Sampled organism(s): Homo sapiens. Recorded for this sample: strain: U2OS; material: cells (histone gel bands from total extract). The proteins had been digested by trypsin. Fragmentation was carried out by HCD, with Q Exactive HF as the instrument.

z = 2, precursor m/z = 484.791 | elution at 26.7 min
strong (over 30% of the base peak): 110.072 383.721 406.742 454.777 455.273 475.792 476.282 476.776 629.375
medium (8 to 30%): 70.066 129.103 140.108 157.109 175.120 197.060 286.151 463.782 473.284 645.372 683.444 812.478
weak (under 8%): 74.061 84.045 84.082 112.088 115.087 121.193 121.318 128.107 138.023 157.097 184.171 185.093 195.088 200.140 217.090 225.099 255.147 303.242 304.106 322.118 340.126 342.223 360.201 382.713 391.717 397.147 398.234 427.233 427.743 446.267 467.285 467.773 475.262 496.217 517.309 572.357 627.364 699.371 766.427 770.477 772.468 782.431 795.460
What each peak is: y1 +R (175.12) | y6 (683.44) | y6^2 (342.22) | y7 +E (812.48) | y7^2 (406.74) | b2 +RE (286.15) | y1-H2O (157.11) | y7-NH3 (795.46) | y7-NH3^2 (398.23) | p-H2O^2 (475.79) | p-NH3^2 (476.28) | imm(P) (70.07) | imm(E-H2O) (84.05) | imm(R-NH3) (112.09)
Top candidate: REPVRVGR 0.65
Apparently also in the isolation window: DSHGVAQVR (2+), giving b3 (340.13) | b4 (397.15) | y4 (473.28) | b5 (496.22) | y5 (572.36) | y6 (629.38)